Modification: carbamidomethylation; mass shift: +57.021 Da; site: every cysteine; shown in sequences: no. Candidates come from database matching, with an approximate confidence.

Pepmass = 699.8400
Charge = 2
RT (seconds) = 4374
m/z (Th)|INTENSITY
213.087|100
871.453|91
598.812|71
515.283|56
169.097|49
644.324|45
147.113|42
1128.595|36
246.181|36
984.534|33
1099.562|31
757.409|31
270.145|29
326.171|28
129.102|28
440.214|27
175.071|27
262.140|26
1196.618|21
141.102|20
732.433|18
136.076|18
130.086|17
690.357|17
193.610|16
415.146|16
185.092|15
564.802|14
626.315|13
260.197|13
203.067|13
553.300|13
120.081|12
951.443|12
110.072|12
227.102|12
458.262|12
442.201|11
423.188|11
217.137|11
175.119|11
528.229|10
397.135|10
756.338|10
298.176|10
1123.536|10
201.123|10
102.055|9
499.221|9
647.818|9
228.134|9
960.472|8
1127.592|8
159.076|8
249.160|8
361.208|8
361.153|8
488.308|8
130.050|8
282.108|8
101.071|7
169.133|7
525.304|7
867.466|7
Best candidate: DSPDINIEGPDVK
Est. probability: 99%
Alternatives: none close
Explained intensity: 63%; Protein: Neuroblast differentiation-associated protein AHNAK (AHNAK, Q09666); Measured neutral mass: 1397.665 Da; Residues whose order the peaks leave open: D1-S2
Ions assigned: 147.11 is y_1, 246.18 is y_2, 361.21 is y_3, 458.26 is y_4, 515.28 is y_5, 644.32 is y_6, 757.41 is y_7, 871.45 is y_8, 984.53 is y_9, 1099.56 is y_10, 1196.62 is y_11, 598.81 is y_11^2, 203.07 is b_2, 415.15 is b_4, 528.23 is b_5, 129.10 is y_1-H2O, 130.09 is y_1-NH3, 626.32 is y_6-H2O, 282.11 is b_3-H2O, 397.14 is b_4-H2O, 175.07 is a_2, 185.09 is internal SP, 213.09 is internal PD, 228.13 is internal IN, 326.17 is internal PDI, 440.21 is internal PDIN, 553.30 is internal PDINI, 102.06 is E immonium

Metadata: The material is from Homo sapiens. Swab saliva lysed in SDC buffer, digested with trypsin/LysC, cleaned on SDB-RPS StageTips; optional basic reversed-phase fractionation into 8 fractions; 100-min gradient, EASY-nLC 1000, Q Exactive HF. Experimental condition: material: saliva; clinical group: healthy; fraction: 8. Ion dissociation was performed by HCD.